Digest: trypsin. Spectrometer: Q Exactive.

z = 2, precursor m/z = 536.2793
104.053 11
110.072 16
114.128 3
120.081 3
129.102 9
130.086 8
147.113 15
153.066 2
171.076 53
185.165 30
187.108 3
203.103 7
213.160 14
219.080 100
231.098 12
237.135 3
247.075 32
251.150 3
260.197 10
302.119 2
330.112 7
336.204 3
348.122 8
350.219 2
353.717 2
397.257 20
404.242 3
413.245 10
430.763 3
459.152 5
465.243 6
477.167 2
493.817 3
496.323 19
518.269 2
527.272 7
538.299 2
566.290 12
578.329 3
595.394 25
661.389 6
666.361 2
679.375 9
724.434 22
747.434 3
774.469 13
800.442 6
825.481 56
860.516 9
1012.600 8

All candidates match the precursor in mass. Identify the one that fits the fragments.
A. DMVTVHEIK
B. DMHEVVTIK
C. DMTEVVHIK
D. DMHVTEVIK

It is C, DMTEVVHIK.

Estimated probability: 99%
Identified fragments: y1 (147.113); y2 (260.197); y3 (397.257); y4 (496.323); y5 (595.394); y6 (724.434); y7 (825.481); y7²⁺ (413.245); b2 (247.075); b3 (348.122); b4 (477.167); y1-H2O (129.102); y1-NH3 (130.086); y6-H2O²⁺ (353.717); y7-H2O²⁺ (404.242); b3-H2O (330.112); b4-H2O (459.152); a2 (219.080); prec-H2O²⁺ (527.272); int TE-CO (203.103); int TE (231.098); int VH (237.135); int HI (251.150); int VVH (336.204); int VHI (350.219); int EVVH (465.243); imm(M) (104.053); imm(H) (110.072)